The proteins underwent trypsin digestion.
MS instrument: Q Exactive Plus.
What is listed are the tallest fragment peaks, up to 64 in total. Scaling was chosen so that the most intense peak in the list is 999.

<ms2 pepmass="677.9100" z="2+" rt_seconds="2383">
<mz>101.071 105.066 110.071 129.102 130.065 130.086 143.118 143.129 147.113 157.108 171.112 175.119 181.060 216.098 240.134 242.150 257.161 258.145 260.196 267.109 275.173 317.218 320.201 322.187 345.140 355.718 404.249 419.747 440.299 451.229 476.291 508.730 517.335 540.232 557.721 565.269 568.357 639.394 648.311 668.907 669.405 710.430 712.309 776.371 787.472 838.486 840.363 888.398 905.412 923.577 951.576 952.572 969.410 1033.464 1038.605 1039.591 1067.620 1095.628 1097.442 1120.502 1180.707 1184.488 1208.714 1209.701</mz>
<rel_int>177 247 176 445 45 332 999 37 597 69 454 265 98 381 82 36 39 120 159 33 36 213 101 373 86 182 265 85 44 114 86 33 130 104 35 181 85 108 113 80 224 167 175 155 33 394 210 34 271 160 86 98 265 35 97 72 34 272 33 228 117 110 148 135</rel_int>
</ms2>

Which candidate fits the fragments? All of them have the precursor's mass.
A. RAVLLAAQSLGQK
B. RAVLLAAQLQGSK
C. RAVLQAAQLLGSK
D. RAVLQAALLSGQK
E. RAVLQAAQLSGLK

Option E. Match counts for b and y ions: 4 for A, 3 for B, 15 for C, 10 for D and 19 for E.

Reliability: high, 99%
Marked peaks: 147.113 is y1 +K; 260.196 is y2 +L; 317.218 is y3 +G; 404.249 is y4 +S; 517.335 is y5 +L; 787.472 is y8 +AAQ; 440.299 is b4; 568.357 is b5 +Q; 639.394 is b6 +A; 320.201 is b6(2+); 710.430 is b7 +A; 355.718 is b7(2+); 838.486 is b8 +Q; 419.747 is b8(2+); 951.576 is b9 +L; 476.291 is b9(2+); 1038.605 is b10 +S; 1095.628 is b11 +G; 1208.714 is b12 +L; 129.102 is y1-H2O; 130.086 is y1-NH3; 1180.707 is y12-H2O; 923.577 is a9; 668.907 is precursor-H2O(2+); 669.405 is precursor-NH3(2+); 101.071 is imm. Q; 952.572 is b9 iso1
Likely co-fragmented peptide: GISQEQM(+15.99)NEFR (2+, m/z 677.81): 171.112 is b2; 175.119 is y1; 258.145 is b3; 322.187 is y2; 451.229 is y3; 565.269 is y4; 712.309 is y5; 840.363 is y6; 969.410 is y7